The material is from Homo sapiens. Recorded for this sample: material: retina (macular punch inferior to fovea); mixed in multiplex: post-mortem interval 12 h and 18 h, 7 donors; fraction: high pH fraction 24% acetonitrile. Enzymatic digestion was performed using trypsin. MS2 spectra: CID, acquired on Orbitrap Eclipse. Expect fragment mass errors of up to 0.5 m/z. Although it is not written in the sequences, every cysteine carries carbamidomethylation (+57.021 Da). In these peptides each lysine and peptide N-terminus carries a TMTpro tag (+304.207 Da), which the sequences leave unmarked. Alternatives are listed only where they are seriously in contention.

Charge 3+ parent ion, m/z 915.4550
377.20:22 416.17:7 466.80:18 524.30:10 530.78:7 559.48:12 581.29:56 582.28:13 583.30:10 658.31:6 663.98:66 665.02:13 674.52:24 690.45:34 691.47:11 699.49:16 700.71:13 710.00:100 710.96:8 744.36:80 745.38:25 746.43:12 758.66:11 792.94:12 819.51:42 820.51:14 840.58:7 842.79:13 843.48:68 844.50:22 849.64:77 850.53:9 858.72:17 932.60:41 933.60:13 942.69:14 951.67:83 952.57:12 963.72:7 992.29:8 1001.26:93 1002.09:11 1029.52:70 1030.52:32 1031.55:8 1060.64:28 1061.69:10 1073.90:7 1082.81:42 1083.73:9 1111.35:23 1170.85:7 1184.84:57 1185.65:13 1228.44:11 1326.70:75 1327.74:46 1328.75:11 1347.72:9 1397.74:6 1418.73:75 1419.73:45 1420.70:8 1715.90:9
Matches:
1. GNTIEIQGDDAPSLWVYGFSDR (prob. 99%)
Modifications: only the fixed ones
Chemical formula: C116[13C]7H183N29[15N]2O40
Precursor mass error: +0.6 ppm
Share of listed intensity explained: 90%
Source protein: Beta-crystallin B1 (CRYBB1, P53674)
Position in protein: 161-182
Observed mass: 2743.343 Da
Matched peaks:
377.20 22 y3+
416.17 7 ?
466.80 18 b6++
524.30 10 y4+
530.78 7 b7++
559.48 12 b8++ or b3-H2O+
581.29 56 y5+
582.28 13 y5+ 13C
583.30 10 ?
658.31 6 ?
663.98 66 y11++
665.02 13 ?
674.52 24 b10++
690.45 34 b4+
691.47 11 b4+ 13C
699.49 16 y12++
700.71 13 ?
710.00 100 b11++
710.96 8 ?
744.36 80 y6+
745.38 25 y6+ 13C
746.43 12 ?
758.66 11 b12++
792.94 12 b13-H2O++
819.51 42 b5+
820.51 14 b5+ 13C
840.58 7 ?
842.79 13 y15++
843.48 68 y7+
844.50 22 y7+ 13C
849.64 77 b14-H2O++
850.53 9 ?
858.72 17 b14++
932.60 41 b6+
933.60 13 b6+ 13C
942.69 14 b15-H2O++
951.67 83 b15++
952.57 12 ?
963.72 7 y17++
992.29 8 b16-H2O++
1001.26 93 b16++
1002.09 11 ?
1029.52 70 y8+
1030.52 32 y8+ 13C
1031.55 8 ?
1060.64 28 b7+
1061.69 10 b7+ 13C
1073.90 7 ?
1082.81 42 b17++
1083.73 9 ?
1111.35 23 b18++
1170.85 7 ?
1184.84 57 b19++
1185.65 13 ?
1228.44 11 b20++
1326.70 75 y11+
1327.74 46 y11+ 13C
1328.75 11 ?
1347.72 9 b10+
1397.74 6 y12+
1418.73 75 b11+
1419.73 45 b11+ 13C
1420.70 8 ?
1715.90 9 b14+